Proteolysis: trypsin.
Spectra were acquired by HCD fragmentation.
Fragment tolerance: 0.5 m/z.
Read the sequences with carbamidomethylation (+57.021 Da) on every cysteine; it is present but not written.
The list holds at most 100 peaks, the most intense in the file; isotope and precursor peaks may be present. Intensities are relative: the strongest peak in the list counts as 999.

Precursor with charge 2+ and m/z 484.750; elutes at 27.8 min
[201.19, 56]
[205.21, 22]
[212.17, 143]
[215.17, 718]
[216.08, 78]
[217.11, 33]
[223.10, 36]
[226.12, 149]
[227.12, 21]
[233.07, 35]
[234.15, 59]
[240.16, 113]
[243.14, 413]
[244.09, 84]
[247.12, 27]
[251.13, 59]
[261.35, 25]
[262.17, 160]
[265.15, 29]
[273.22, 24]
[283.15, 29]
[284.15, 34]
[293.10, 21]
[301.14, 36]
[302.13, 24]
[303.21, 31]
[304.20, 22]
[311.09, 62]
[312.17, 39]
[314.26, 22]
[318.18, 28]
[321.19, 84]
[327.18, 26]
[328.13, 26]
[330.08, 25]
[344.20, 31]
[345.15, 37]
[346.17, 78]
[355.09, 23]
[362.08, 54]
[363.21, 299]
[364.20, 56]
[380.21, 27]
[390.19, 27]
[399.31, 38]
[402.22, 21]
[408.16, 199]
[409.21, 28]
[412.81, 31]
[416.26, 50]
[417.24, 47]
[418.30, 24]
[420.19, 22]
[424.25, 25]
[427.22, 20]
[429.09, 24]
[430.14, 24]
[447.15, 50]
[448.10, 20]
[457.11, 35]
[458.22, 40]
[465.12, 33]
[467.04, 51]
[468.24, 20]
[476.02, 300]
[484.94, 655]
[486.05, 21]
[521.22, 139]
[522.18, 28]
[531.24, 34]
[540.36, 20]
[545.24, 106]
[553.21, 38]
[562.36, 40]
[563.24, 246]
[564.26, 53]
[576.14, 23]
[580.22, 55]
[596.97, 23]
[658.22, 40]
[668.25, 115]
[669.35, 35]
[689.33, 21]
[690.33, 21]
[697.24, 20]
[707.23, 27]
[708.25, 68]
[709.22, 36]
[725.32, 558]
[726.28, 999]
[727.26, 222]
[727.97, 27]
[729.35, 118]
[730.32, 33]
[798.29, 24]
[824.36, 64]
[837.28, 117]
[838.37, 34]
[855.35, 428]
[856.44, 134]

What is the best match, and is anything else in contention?
IEYSLTDK
Probability correct: 0.99
Alternatives: n/a

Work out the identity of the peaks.
726.28 y6; 215.17 a2; 855.35 y7; 243.14 b2; 363.21 y3; 563.24 y5; 727.26 y6 13C; 262.17 y2; 856.44 y7 13C; 837.28 y7-H2O; 545.24 y5-H2O; 364.20 y3 13C; 564.26 y5 13C; 458.22 y4-H2O; 707.23 b6; 689.33 b6-H2O

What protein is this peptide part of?
Uncharacterized HTH-type transcriptional regulator YvaP (yvaP, O32238), residues 76 to 83.

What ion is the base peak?
Assignment for m/z 726.28: y6, i.e. the last 6 residues (YSLTDK), charge 1+.

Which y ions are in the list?
y2, y3, y5, y6 and y7.

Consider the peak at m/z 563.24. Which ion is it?
Ion y5 is the peak at m/z 563.24: the last 5 residues (SLTDK), charge 1+.